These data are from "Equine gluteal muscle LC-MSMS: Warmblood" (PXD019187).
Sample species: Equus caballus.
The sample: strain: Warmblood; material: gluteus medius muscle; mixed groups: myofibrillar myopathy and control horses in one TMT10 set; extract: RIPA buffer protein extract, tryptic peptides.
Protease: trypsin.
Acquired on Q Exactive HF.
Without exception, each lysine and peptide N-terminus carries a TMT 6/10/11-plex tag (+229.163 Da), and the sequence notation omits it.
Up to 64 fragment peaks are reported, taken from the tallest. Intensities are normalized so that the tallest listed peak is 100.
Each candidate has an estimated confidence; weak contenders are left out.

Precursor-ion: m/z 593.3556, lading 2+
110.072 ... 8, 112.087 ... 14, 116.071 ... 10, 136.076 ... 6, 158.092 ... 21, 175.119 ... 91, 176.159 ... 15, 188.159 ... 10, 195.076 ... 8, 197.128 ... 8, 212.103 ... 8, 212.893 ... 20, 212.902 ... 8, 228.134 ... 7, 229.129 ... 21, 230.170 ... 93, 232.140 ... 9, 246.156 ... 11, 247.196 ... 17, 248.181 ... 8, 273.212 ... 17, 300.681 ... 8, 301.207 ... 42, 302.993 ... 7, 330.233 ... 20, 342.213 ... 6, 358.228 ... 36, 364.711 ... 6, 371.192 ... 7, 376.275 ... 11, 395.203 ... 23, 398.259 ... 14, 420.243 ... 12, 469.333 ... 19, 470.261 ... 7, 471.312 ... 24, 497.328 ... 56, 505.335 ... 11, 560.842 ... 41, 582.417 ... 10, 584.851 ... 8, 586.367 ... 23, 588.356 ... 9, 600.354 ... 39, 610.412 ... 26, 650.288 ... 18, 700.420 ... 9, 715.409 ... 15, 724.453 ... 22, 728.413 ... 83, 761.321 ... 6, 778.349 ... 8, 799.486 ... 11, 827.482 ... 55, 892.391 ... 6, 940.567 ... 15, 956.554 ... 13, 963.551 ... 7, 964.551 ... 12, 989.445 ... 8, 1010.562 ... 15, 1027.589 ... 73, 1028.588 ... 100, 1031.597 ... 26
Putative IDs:
1) QLEQVIAR: 99%
Modifications: only the fixed ones
Elemental formula: C49[13C]4H93N14[15N]O15
Theoretical neutral mass: 1184.7080 Da
Mass error: -9.6 ppm
Matched intensity: 44%
Cleavages seen: 7 of 7
Precursor neutral mass: 1184.697 Da
Order not fixed by the main ion series: none
Assigned peaks:
112.087,immonium R-17
158.092,y1-17
175.119,y1
229.129,y2-17
230.170,whole tag
246.156,y2
330.233,a1
342.213,y3-17
358.228,b1
371.192,internal-LEQ
470.261,internal-LEQV
471.312,b2
584.851,precursor-17(2+)
586.367,y5
600.354,b3
700.420,a4
715.409,y6
728.413,b4
799.486,a5
827.482,b5
940.567,b6
Likely interfering peptide: APVLNPNQGM[+15.9949]DYGR, charge 3, m/z 592.96; its peaks: y2 232.140, y3 395.203, b2 398.259, b3 497.328, b4 610.412, b5 724.453